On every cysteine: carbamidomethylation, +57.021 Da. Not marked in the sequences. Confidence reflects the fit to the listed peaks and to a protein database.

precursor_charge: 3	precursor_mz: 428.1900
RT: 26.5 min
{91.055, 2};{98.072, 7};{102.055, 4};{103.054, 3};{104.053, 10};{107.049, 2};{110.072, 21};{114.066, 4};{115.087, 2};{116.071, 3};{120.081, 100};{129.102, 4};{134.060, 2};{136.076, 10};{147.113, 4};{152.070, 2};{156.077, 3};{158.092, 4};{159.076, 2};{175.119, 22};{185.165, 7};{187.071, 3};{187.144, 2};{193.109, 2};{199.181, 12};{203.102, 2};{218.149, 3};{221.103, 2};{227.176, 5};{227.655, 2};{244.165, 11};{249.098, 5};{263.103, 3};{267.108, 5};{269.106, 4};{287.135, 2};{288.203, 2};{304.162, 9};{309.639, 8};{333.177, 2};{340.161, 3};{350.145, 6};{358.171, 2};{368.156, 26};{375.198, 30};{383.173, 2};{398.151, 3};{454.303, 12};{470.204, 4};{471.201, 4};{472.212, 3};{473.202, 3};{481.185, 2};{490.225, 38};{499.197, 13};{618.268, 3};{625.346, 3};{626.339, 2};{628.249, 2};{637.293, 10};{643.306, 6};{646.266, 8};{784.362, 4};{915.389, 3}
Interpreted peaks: {"y1+ +R": 175.119, "y2+ +E": 304.162, "y3+ +A": 375.198, "y4+ +D": 490.225, "y5+ +F": 637.293, "y6+ +F": 784.362, "b3+ +TEH": 368.156, "b4+ +M": 499.197, "b5+ +F": 646.266, "y1-NH3+": 158.092, "y2-NH3+": 287.135, "y3-NH3+": 358.171, "y4-H2O+": 472.212, "y4-NH3+": 473.202, "b3-H2O+": 350.145, "b4-H2O+": 481.185, "b5-H2O+": 628.249, "a2+": 203.102, "a3+": 340.161, "a4+": 471.201, "a5+": 618.268, "internal DA-CO": 159.076, "internal DA": 187.071, "internal EH-H2O": 249.098, "internal FD": 263.103, "internal EH": 267.108, "internal HM": 269.106, "internal EHM": 398.151, "imm. E": 102.055, "imm. M": 104.053, "imm. H": 110.072, "imm. F": 120.081}
Sequence: TEHMFFDAER
Confidence: almost certain
Theoretical neutral mass: 1281.5448 Da
Error: +2.6 ppm
Bond coverage: 7 of 9
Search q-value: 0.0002
Organism: Anaerostipes caccae
Measured neutral mass: 1281.548 Da
Order taken from the database: T1-H3

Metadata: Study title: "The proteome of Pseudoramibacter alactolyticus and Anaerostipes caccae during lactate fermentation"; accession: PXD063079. The study's record names Anaerostipes caccae and Pseudoramibacter alactolyticus. The sample: material: cells; time: mid-exponential phase. Protein digestion was performed with trypsin. Acquired on Q Exactive with HCD.